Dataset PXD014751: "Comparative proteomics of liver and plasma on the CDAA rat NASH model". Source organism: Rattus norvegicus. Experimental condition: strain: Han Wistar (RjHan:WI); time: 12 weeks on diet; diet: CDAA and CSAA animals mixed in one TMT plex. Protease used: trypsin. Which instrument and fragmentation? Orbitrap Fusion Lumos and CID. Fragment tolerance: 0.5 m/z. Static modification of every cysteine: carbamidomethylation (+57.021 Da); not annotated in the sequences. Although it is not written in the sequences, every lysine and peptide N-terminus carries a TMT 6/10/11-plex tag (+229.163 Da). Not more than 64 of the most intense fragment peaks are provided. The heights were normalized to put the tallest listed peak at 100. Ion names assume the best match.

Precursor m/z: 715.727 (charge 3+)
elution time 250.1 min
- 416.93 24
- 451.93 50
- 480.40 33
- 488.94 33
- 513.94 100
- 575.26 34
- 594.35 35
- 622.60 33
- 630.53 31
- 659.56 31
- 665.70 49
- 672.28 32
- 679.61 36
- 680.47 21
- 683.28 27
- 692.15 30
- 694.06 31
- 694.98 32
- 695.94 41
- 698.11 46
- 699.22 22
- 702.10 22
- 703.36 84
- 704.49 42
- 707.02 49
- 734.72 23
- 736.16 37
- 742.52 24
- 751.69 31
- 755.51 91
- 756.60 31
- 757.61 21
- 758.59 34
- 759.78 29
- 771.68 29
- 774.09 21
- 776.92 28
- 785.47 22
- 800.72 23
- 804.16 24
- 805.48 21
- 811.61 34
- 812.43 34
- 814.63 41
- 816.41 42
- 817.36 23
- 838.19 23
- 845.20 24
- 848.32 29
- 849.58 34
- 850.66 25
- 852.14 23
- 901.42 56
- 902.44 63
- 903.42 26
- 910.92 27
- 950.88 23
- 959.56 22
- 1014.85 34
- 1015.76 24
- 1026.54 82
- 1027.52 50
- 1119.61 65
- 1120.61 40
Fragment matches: 513.94 -> y9++, 575.26 -> y5, 622.60 -> y11++, 665.70 -> b9++, 695.94 -> y12++, 703.36 -> y6, 704.49 -> y6 isotope, 755.51 -> b4, 756.60 -> b4 isotope, 776.92 -> b11-H2O++, 816.41 -> y7, 817.36 -> y7 isotope, 902.44 -> y15++ or b5, 959.56 -> b6, 1026.54 -> y9, 1027.52 -> y9 isotope, 1119.61 -> b7, 1120.61 -> b7 isotope
Interpretation: LLWLFGCPLLQDDVAR
Probability correct: 99%
Not ruled out: none close
PTMs: only the fixed ones | Calculated monoisotopic mass: 2144.1655 Da | Explained intensity: 40% | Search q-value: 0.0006 | Neutral mass: 2144.159 Da | Order not fixed by the main ion series: L1-L4, P8-L9, D12-R16